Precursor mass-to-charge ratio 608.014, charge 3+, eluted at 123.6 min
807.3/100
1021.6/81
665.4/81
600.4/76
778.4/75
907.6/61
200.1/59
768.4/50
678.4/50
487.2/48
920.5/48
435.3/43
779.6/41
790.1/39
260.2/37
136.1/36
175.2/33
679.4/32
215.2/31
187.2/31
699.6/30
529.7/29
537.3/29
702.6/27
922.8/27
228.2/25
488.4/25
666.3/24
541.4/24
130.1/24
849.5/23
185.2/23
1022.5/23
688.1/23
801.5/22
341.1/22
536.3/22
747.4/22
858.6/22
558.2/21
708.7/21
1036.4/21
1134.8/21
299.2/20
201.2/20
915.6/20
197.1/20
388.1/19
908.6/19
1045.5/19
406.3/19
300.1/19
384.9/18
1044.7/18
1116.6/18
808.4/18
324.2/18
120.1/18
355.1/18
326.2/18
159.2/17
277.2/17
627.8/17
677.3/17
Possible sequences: {"YPLIIVSEEIEYLLK": "confident, 98%"}
Mods: none | Molecular formula: C88H140N16O25 | Calculated mass: 1821.0176 Da | Intensity explained: 34% | Cleavages seen: 10 of 14 | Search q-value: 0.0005 | Protein: Switch-associated protein 70 (SWAP70, Q9UH65) | Taxon: Homo sapiens | Residues whose order the peaks leave open: Y1-I4, L14-K15
Identified fragments:
130.1 y1-NH3
136.1 Imm-Y
187.2 y3 2+
260.2 y2
384.9 b7-H2O 2+
487.2 b4
536.3 y4
600.4 b5
665.4 y5
666.3 y5 iso1
699.6 b6
778.4 y6
779.6 y6 iso1
907.6 y7
908.6 y7 iso1
915.6 b8
1036.4 y8
1044.7 b9

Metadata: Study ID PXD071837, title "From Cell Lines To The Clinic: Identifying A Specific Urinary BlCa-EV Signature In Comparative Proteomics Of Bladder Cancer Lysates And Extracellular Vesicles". This sample is of Homo sapiens origin. Proteins were proteolysed with trypsin. Instrument used: Orbitrap Eclipse. Fragmentation used: HCD. Fragment tolerance: 0.5 m/z.